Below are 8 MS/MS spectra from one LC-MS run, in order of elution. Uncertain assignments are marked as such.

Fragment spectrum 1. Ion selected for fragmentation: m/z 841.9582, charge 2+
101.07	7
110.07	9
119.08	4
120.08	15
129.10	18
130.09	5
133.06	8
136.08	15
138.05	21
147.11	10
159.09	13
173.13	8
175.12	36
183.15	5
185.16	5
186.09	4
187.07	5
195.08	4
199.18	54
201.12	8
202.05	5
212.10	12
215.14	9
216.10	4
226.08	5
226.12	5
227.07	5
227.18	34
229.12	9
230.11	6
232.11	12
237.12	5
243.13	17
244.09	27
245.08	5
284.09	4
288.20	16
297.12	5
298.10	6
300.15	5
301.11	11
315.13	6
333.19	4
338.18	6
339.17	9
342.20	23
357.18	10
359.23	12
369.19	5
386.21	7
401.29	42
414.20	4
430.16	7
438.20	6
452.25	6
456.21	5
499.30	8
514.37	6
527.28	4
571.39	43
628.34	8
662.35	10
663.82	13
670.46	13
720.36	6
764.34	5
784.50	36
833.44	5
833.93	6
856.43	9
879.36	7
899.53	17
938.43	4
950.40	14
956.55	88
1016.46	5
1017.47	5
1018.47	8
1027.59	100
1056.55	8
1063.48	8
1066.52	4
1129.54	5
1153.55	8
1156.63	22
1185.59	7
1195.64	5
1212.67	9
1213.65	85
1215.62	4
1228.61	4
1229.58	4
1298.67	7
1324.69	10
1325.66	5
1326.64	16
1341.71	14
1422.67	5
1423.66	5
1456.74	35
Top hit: LLDQGEAGDNVGILLR (90%)
Monoisotopic mass: 1681.8999 Da
Backbone bonds with an ion: 14 of 15
Labelled peaks: 175.12 is y1; 288.20 is y2; 401.29 is y3; 514.37 is y4; 571.39 is y5; 670.46 is y6; 784.50 is y7; 899.53 is y8; 956.55 is y9; 1027.59 is y10; 1156.63 is y11; 1213.65 is y12; 1341.71 is y13; 1456.74 is y14; 227.18 is b2; 342.20 is b3; 527.28 is b5; 1195.64 is y12-H2O; 1324.69 is y13-NH3; 662.35 is y13-H2O++; 720.36 is y14-NH3++; 452.25 is b4-H2O; 199.18 is a2; 833.44 is p-NH3++; 186.09 is QG internal; 187.07 is GE internal; 201.12 is LD-CO internal; 216.10 is DQ-CO internal; 229.12 is LD internal; 244.09 is DQ internal; 297.12 is QGE-H2O internal; 301.11 is DQG internal; 315.13 is QGE internal; 357.18 is LDQ internal; 414.20 is LDQG internal; 430.16 is DQGE internal; 101.07 is immonium Q

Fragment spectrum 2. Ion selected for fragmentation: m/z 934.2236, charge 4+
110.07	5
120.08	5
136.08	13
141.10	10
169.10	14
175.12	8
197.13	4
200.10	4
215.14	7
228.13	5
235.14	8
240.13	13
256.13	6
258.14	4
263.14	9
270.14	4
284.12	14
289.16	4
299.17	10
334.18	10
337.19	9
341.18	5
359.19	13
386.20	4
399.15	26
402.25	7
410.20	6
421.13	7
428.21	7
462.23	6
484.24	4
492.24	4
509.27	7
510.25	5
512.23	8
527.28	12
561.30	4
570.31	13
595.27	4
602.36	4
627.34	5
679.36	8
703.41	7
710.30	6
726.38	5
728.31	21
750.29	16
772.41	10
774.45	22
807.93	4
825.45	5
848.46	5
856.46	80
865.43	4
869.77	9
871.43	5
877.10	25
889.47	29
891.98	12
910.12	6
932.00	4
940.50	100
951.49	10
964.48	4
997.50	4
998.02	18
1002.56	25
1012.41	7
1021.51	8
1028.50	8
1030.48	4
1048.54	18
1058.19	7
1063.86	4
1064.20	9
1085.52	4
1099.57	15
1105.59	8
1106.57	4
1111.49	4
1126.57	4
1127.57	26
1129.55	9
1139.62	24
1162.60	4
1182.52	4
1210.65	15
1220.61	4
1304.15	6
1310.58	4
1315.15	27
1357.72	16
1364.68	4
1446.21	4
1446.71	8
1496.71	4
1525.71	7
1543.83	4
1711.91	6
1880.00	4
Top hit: GSITSVQAVYVPADDLTDPAPASVFAHLDATTVLNR with a sodium ion in place of a proton (+21.982 Da); the site is not settled (90%)
Labelled peaks: 175.12 is y1; 289.16 is y2; 402.25 is y3; 602.36 is y5; 703.41 is y6; 774.45 is y7; 889.47 is y8; 1002.56 is y9; 1139.62 is y10; 570.31 is y10++; 1210.65 is y11; 1357.72 is y12; 679.36 is y12++; 1543.83 is y14; 772.41 is y14++; 807.93 is y15++; 1711.91 is y16; 856.46 is y16++; 891.98 is y17++; 1880.00 is y18; 940.50 is y18++; 627.34 is y18+++; 998.02 is y19++; 1048.54 is y20++; 1162.60 is y22++; 1315.15 is y25++; 877.10 is y25+++; 1364.68 is y26++; 910.12 is y26+++; 1446.21 is y27++; 964.48 is y27+++; 997.50 is y28+++; 1063.86 is y30+++; 258.14 is b3; 359.19 is b4; 1105.59 is b11; 1525.71 is b15; 561.30 is y10-H2O++; 240.13 is b3-H2O; 341.18 is b4-H2O; 428.21 is b5-H2O; 527.28 is b6-H2O; 726.38 is b8-H2O; 825.45 is b9-H2O; 141.10 is PA-CO internal; 169.10 is PA internal; 197.13 is VP internal; 200.10 is QA internal; 215.14 is IT internal; 228.13 is VQ internal; 235.14 is VY-CO internal; 256.13 is PAS internal; 263.14 is VY internal; 284.12 is DPA internal; 299.17 is VQA internal; 334.18 is AVY internal; 337.19 is PAPA internal; 386.20 is SVQA internal; 421.13 is PAD[+21.9819]D internal; 462.23 is QAVY internal; 110.07 is immonium H; 120.08 is immonium F; 136.08 is immonium Y; 1064.20 is y30+++ M+1; 1446.71 is y27++ M+1

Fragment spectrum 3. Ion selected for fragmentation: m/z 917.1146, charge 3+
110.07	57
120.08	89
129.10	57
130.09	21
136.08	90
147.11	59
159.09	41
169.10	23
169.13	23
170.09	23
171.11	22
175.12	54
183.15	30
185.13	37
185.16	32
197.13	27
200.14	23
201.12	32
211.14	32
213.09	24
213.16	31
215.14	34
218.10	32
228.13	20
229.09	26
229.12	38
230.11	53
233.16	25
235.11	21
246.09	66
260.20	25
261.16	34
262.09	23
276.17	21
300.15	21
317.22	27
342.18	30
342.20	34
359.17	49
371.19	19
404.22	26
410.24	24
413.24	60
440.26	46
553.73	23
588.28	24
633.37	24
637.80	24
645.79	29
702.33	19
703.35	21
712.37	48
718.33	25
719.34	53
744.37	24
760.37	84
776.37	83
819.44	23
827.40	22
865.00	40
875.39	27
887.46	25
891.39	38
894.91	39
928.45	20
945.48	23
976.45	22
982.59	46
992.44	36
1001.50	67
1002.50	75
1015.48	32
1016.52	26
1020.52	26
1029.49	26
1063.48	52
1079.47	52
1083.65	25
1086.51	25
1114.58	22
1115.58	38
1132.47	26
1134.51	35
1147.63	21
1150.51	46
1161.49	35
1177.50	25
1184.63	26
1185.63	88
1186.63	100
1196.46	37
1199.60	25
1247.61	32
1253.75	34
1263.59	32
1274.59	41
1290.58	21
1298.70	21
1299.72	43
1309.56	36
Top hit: NMITGAAQM[+15.9949]DGAILVIASTDGPMAQTR (60%); else NMITGAAQMDGAILVIASTDGPM[+15.9949]AQTR (35%)
Too few site-determining ions to place the modification firmly.
Labelled peaks (best match): 175.12 is y1; 276.17 is y2; 404.22 is y3; 703.35 is y6; 760.37 is y7; 976.45 is y9; 1063.48 is y10; 1134.51 is y11; 1247.61 is y12; 246.09 is b2; 359.17 is b3; 588.28 is b6; 1177.50 is b12; 1290.58 is b13; 218.10 is a2

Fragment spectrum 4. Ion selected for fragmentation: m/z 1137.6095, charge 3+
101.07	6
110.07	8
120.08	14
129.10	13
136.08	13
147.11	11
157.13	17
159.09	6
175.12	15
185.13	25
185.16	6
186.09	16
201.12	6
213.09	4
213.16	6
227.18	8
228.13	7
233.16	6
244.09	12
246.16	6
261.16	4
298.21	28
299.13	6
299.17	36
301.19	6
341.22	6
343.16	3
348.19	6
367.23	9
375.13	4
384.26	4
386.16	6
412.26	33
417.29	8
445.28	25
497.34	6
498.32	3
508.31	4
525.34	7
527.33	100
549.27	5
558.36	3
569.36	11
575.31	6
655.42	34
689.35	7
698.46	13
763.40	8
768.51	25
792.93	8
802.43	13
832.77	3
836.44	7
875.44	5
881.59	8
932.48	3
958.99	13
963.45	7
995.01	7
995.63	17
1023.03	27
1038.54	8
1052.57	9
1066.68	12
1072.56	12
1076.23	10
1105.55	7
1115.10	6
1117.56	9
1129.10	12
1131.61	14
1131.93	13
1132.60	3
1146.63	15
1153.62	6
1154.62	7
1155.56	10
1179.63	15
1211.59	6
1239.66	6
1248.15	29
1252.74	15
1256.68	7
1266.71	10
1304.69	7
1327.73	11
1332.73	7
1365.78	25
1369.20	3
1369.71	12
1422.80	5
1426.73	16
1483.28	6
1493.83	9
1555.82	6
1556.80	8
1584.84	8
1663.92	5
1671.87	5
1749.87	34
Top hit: SIIFIDEIHTLVGAGATSGGSMDAANLLKPALAR at M+1 (90%)
Monoisotopic mass: 3408.8075 Da
Backbone bonds with an ion: 13 of 33
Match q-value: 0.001
Labelled peaks: 175.12 is y1; 246.16 is y2; 527.33 is y5; 655.42 is y6; 768.51 is y7; 881.59 is y8; 995.63 is y9; 498.32 is y9++; 1066.68 is y10; 569.36 is y11++; 1252.74 is y12; 1584.84 is y16; 792.93 is y16++; 1671.87 is y17; 836.44 is y17++; 201.12 is b2; 1365.78 is y13-H2O; 1369.20 is b28-H2O++; 186.09 is GAG internal; 228.13 is VGA internal; 299.17 is ANL internal; 341.22 is NLL internal; 412.26 is ANLL internal; 110.07 is immonium H; 120.08 is immonium F; 1369.71 is b28-H2O++ M+1

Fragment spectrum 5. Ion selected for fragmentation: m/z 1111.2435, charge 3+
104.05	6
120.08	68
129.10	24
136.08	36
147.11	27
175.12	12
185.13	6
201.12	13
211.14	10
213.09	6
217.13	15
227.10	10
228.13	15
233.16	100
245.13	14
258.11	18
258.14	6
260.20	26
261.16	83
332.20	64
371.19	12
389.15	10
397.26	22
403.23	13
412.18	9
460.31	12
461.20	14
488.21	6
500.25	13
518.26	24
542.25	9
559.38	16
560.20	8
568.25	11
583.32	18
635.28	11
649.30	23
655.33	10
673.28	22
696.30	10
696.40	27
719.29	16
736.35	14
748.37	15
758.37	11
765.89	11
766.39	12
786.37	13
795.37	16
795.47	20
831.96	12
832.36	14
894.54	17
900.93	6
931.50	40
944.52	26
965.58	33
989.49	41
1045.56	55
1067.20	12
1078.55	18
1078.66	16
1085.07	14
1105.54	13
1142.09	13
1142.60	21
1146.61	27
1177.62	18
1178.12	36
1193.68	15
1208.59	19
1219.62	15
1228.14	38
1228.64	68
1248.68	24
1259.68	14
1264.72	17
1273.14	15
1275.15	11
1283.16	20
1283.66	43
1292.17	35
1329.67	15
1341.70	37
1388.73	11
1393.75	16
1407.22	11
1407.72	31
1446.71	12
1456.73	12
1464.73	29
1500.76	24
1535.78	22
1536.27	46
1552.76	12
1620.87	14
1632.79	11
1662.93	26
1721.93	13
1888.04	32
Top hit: FLAADMVQTANSGHPGAPMGLADIAVVLGEHLK at M+1 (99%)
Monoisotopic mass: 3329.6901 Da
Backbone bonds with an ion: 23 of 32
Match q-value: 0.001
Labelled peaks: 147.11 is y1; 260.20 is y2; 397.26 is y3; 583.32 is y5; 696.40 is y6; 795.47 is y7; 894.54 is y8; 965.58 is y9; 1078.66 is y10; 1193.68 is y11; 1264.72 is y12; 1662.93 is y16; 831.96 is y16++; 1888.04 is y19; 944.52 is y19++; 1085.07 is y22++; 1142.09 is y23++; 1177.62 is y24++; 1228.14 is y25++; 1292.17 is y26++; 1341.70 is y27++; 1407.22 is y28++; 1464.73 is y29++; 1535.78 is y31++; 261.16 is b2; 332.20 is b3; 403.23 is b4; 518.26 is b5; 649.30 is b6; 748.37 is b7; 1536.27 is b31++; 129.10 is y1-H2O; 1219.62 is y25-NH3++; 1283.16 is y26-H2O++; 1283.66 is y26-NH3++; 500.25 is b5-H2O; 233.16 is a2; 185.13 is LA internal; 228.13 is VQ internal; 258.11 is AAD internal; 371.19 is LAAD internal; 389.15 is AADM internal; 104.05 is immonium M; 120.08 is immonium F; 1142.60 is y23++ M+1; 1178.12 is y24++ M+1; 1228.64 is y25++ M+1; 1407.72 is y28++ M+1

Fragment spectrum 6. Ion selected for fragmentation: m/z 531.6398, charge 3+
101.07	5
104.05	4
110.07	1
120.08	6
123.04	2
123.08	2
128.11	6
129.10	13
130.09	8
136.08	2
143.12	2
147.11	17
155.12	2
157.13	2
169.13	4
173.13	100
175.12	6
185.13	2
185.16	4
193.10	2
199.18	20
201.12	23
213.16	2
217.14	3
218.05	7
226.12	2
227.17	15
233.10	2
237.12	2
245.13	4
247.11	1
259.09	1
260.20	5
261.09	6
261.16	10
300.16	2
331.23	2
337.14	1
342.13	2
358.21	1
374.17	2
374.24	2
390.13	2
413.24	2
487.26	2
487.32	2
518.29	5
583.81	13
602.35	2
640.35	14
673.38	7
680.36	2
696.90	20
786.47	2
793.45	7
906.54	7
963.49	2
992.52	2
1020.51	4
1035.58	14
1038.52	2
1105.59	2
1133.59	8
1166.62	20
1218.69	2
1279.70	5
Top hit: no confident match

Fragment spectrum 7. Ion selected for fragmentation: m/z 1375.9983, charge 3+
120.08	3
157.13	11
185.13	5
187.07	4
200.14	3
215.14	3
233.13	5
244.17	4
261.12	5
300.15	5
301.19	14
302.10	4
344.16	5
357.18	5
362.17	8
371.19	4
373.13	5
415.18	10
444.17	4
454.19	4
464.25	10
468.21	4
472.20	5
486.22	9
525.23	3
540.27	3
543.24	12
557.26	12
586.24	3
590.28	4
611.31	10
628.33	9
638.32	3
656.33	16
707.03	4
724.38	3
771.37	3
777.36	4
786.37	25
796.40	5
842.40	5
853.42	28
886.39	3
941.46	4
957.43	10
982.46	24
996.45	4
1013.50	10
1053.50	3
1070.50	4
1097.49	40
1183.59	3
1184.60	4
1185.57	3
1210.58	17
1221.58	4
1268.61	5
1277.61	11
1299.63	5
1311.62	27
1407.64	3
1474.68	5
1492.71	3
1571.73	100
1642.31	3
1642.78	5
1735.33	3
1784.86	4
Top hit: AIGEDAVWDLATQGLKDALDEN[+0.9840]NLPYTIDEGGGAFYGPK at M+1 (45%); else AIGEDAVWDLATQGLKDALDENN[+0.9840]LPYTIDEGGGAFYGPK at M+1 (25%); else AIGEDAVWDLATQ[+0.9840]GLKDALDENNLPYTIDEGGGAFYGPK at M+1 (15%)
Labelled peaks (best match): 244.17 is y2; 301.19 is y3; 464.25 is y4; 611.31 is y5; 796.40 is y8; 853.42 is y9; 982.46 is y10; 1097.49 is y11; 1210.58 is y12; 1311.62 is y13; 1474.68 is y14; 1571.73 is y15; 786.37 is y15++; 1492.71 is y28++; 1735.33 is y32++; 1784.86 is y33++; 185.13 is b2; 371.19 is b4; 486.22 is b5; 557.26 is b6; 656.33 is b7; 842.40 is b8; 957.43 is b9; 1070.50 is b10; 1277.61 is b24++; 777.36 is y15-H2O++; 468.21 is b5-H2O; 638.32 is b7-H2O; 1268.61 is b24-H2O++; 157.13 is a2; 628.33 is a7; 187.07 is GE internal; 215.14 is TI internal; 233.13 is PY-CO internal; 261.12 is PY internal; 300.15 is IGE internal; 302.10 is GED internal; 344.16 is PYT-H2O internal; 362.17 is PYT internal; 373.13 is GEDA internal; 415.18 is IGED internal; 472.20 is EN[+0.9840]NL internal; 590.28 is PYTID internal; 120.08 is immonium F

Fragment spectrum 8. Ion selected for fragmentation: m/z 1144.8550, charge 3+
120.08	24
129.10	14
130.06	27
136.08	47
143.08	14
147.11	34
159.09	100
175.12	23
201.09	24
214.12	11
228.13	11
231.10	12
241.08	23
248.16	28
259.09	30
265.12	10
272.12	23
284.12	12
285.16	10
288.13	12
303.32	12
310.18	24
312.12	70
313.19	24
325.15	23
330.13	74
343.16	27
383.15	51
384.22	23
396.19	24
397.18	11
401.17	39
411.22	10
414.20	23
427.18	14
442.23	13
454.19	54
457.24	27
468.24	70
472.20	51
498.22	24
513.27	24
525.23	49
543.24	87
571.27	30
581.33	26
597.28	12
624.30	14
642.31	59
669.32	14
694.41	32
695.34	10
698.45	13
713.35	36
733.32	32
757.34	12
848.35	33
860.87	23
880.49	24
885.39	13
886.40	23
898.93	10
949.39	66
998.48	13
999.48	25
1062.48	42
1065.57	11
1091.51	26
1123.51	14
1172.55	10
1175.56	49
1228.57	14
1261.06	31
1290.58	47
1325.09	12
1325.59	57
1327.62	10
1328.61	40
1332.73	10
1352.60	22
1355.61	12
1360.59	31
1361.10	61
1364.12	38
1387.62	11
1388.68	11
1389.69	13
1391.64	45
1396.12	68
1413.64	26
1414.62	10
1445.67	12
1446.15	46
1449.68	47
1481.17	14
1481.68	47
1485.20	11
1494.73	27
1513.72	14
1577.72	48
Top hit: EEAAAAVAAESSTGTWTTVWTDLLTDM[+15.9949]EFYK + a sodium ion in place of a proton (+21.982 Da) (site open) (90%)
Labelled peaks: 147.11 is y1; 310.18 is y2; 457.24 is y3; 733.32 is y5; 848.35 is y6; 949.39 is y7; 1062.48 is y8; 1175.56 is y9; 1290.58 is y10; 1391.64 is y11; 1577.72 is y12; 1325.09 is y22++; 1360.59 is y23++; 1396.12 is y24++; 1481.17 is y26++; 259.09 is b2; 330.13 is b3; 401.17 is b4; 472.20 is b5; 543.24 is b6; 642.31 is b7; 713.35 is b8; 129.10 is y1-H2O; 998.48 is y8-CH4SO; 1513.72 is y12-CH4SO; 1364.12 is y24-CH4SO++; 1387.62 is y24-NH3++; 241.08 is b2-H2O; 312.12 is b3-H2O; 383.15 is b4-H2O; 454.19 is b5-H2O; 525.23 is b6-H2O; 624.30 is b7-H2O; 231.10 is a2; 1123.51 is p-CH4SO+++; 143.08 is AA internal; 201.09 is EA internal; 214.12 is AAA internal; 272.12 is EAA internal; 285.16 is AAAA internal; 288.13 is TW internal; 313.19 is AAAV internal; 343.16 is EAAA internal; 120.08 is immonium F; 136.08 is immonium Y; 159.09 is immonium W; 1361.10 is y23++ M+1; 1481.68 is y26++ M+1

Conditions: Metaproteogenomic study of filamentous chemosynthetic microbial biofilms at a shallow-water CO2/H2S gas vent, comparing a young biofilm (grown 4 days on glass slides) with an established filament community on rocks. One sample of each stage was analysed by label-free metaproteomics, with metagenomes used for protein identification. Sample details: organism: microbial mat metagenome (Epsilon- and Gammaproteobacteria); material: filamentous microbial biofilm; setting: shallow-water marine gas vent, about 3 m depth; extract: total protein, Laemmli buffer and urea, in-gel trypsin digest; method: label-free nanoLC-MS/MS, C18, Q Exactive HF, data-dependent acquisition. Cleaved with trypsin.